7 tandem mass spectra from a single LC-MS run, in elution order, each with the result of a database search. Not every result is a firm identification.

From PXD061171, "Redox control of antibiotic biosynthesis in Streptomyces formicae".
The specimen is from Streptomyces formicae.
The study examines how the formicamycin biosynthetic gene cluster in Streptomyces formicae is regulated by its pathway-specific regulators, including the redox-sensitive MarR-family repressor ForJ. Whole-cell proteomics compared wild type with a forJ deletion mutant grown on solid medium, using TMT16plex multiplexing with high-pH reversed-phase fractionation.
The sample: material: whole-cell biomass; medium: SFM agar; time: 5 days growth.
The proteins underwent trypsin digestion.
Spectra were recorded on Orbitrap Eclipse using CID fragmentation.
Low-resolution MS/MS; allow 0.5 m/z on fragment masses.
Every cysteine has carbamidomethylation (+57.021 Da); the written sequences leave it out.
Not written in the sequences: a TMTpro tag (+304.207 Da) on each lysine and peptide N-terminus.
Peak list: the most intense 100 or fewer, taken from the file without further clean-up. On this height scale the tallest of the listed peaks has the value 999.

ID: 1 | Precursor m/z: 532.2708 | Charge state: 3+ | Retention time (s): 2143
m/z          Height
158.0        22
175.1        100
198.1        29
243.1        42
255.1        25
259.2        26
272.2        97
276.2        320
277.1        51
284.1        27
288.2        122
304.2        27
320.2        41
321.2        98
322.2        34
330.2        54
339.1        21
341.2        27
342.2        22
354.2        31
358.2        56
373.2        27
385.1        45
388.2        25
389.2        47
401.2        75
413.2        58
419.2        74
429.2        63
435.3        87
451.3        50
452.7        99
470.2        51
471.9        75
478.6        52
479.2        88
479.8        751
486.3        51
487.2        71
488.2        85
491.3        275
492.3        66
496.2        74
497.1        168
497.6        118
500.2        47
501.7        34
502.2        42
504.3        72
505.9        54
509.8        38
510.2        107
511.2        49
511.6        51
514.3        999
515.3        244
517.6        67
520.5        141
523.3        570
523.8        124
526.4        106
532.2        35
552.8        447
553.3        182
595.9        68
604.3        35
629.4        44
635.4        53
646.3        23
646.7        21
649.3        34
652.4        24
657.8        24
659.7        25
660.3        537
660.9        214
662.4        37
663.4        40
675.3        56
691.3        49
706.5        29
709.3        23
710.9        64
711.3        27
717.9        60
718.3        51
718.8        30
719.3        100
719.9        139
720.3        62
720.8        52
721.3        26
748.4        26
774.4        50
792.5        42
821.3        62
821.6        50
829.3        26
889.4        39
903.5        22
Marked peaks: y1 +R at 175.1, y2 +T at 276.2, y5 +DEE at 649.3, y6 +V at 748.4, y7^2 +R at 452.7, y9^2 +AE at 552.8, b2 +AD at 491.3, b4 +AE at 691.3, b9^2 at 660.3, precursor-H2O^3 at 526.4, b2 M+1 at 492.3
Peptide: ADAERVDEETR, probable, 90%
Explained intensity: 22% | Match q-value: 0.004

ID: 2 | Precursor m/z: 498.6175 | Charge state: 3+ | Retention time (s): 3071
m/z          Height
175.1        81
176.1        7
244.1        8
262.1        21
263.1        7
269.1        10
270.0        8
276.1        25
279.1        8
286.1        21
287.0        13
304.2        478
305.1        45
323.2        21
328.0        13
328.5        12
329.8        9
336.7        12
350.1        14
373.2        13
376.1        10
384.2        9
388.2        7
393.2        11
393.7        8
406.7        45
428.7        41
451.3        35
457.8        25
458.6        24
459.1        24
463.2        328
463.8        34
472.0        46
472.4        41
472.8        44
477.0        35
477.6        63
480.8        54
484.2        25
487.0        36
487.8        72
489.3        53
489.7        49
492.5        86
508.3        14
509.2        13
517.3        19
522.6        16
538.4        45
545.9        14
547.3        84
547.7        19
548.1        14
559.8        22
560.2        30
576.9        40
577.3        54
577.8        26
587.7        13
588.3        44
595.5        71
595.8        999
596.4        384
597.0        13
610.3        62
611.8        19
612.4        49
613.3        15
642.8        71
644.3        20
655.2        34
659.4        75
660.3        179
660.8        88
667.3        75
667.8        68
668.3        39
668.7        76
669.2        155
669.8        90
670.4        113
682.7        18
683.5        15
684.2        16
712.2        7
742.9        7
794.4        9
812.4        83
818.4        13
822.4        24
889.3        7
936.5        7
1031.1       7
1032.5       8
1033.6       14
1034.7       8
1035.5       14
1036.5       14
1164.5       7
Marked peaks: y1 +R at 175.1, y2 +E at 304.2, b3 +VIA at 588.3, b4 +A at 659.4, b5 +Y at 822.4, b7^2 +PR at 538.4, b8^2 +D at 595.8, b9^2 +E at 660.3, y2-H2O at 286.1, precursor-H2O^3 at 492.5
Peptide: VIAAYPRDER, probable, 95%
Explained intensity: 37% | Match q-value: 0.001

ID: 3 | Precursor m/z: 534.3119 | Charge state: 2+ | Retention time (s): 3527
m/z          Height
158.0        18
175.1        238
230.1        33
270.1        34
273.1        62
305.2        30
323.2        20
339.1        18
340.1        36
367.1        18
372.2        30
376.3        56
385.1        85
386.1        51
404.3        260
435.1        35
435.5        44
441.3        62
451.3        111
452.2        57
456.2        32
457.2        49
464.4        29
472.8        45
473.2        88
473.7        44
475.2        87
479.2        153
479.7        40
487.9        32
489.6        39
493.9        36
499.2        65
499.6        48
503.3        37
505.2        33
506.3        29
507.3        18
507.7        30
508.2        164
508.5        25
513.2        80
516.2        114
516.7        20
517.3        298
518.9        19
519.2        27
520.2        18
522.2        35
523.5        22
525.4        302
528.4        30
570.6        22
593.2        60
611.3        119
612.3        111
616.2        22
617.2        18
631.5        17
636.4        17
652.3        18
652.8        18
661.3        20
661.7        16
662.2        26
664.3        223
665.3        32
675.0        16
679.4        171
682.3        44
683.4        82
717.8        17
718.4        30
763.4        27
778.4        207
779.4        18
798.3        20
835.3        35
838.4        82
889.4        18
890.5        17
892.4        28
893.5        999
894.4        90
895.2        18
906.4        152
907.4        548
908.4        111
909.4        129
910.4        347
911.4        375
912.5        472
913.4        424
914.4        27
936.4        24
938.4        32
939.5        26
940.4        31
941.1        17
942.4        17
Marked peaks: y1 +R at 175.1, y5 at 593.2, y6 +A at 664.3, b1 +V at 404.3, b2 +A at 475.2, b4 +GF at 679.4, b5 +V at 778.4, b6 +D at 893.5, y2-NH3 at 273.1, y3-NH3 at 372.2, y4-NH3 at 519.2, a1 at 376.3, precursor-H2O^2 at 525.4, y6 M+1 at 665.3, b5 M+1 at 779.4, b6 M+1 at 894.4
Peptide: VAGFVDR, uncertain, 55% / something else, uncertain, 45%

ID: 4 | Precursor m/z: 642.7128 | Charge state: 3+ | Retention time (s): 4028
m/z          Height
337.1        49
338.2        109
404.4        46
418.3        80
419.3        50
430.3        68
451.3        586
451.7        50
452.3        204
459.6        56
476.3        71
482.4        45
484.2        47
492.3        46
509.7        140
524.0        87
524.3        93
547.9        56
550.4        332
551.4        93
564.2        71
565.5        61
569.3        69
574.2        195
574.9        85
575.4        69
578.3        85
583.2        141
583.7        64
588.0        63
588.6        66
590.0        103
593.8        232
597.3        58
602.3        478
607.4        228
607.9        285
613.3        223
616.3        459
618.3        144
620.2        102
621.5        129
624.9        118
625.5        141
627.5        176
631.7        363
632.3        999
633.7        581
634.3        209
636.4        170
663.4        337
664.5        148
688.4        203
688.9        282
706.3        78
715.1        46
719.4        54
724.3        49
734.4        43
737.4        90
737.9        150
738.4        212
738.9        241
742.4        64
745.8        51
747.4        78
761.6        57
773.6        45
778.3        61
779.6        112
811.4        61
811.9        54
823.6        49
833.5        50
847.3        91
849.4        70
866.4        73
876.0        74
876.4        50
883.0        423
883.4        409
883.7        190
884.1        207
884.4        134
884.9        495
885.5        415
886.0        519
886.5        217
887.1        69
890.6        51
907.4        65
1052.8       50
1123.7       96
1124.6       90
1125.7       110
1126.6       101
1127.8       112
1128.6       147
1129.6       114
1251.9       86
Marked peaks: y1 +K at 451.3, y3 +VL at 663.4, y9^2 at 574.2, y11^2 +DI at 688.4, y12^2 +V at 737.9, b4 at 779.6, b5 +P at 876.4, b10^2 at 632.3, b12^2 +VL at 738.9, y3 M+1 at 664.5
Peptide: FVDIPGDGGTVLK, uncertain, 50% / something else, uncertain, 50%

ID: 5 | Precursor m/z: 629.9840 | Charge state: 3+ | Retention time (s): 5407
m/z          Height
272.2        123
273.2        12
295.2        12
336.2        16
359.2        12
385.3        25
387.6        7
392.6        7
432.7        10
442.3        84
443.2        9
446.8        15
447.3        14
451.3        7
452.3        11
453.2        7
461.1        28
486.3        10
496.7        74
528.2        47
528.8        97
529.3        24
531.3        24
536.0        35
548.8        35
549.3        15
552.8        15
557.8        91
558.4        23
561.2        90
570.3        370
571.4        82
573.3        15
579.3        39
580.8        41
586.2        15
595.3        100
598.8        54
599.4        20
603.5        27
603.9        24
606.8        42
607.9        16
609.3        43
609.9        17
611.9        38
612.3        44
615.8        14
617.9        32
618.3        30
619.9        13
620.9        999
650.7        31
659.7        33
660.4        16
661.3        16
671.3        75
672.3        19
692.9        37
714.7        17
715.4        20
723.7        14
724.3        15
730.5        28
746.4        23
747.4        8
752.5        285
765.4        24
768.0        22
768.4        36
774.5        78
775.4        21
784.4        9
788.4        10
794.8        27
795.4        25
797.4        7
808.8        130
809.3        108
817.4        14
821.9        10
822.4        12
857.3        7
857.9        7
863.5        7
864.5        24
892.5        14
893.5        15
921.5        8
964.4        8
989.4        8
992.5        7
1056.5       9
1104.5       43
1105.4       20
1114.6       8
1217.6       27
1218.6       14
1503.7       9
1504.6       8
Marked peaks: no ion series assigned
Peptide: unassigned

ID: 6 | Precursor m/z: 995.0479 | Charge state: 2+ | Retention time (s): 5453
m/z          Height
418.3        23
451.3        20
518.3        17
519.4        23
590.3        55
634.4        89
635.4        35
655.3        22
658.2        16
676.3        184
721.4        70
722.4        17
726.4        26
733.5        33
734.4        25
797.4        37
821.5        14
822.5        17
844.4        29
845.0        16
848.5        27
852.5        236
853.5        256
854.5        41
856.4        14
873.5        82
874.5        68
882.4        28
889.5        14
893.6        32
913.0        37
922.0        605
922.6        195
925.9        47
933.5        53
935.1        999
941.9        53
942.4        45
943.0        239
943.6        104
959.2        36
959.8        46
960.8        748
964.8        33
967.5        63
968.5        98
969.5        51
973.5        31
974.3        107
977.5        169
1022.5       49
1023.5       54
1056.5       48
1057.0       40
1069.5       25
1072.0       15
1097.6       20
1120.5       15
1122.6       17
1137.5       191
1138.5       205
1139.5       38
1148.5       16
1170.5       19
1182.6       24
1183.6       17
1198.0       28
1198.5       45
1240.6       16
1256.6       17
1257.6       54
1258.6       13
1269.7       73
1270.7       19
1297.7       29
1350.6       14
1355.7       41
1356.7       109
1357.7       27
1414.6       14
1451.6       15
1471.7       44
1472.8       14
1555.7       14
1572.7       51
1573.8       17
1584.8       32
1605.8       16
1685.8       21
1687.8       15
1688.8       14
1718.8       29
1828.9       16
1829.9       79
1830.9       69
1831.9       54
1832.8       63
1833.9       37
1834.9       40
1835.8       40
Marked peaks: y8 at 852.5, y9 +D at 967.5, y13 at 1355.7, b2 +TL at 519.4, b3 +D at 634.4, b4 +V at 733.5, b7 +SSD at 1022.5, b8 +D at 1137.5, b3 M+1 at 635.4
Peptide: TLDVSSDDPLSAVLPR, outside chance, 30% / something else, favoured, 70%

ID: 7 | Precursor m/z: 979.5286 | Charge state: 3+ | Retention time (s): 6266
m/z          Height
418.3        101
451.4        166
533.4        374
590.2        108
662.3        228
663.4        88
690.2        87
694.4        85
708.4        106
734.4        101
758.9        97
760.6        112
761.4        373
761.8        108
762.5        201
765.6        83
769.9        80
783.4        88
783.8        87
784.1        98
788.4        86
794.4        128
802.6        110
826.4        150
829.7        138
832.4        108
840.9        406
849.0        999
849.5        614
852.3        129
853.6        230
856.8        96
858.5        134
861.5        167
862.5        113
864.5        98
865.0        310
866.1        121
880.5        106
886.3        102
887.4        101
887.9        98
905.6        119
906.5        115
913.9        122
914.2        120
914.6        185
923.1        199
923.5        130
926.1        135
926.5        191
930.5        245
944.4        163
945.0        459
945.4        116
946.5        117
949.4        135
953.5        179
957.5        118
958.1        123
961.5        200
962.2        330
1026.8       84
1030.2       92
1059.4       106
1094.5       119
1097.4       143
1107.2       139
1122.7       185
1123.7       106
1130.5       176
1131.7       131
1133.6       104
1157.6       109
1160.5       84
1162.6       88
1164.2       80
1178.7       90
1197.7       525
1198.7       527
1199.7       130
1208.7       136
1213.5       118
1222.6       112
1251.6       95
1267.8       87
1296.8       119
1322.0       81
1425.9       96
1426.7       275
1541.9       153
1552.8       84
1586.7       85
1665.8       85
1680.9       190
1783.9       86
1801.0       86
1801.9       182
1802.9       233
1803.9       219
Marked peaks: no ion series assigned
Peptide: none found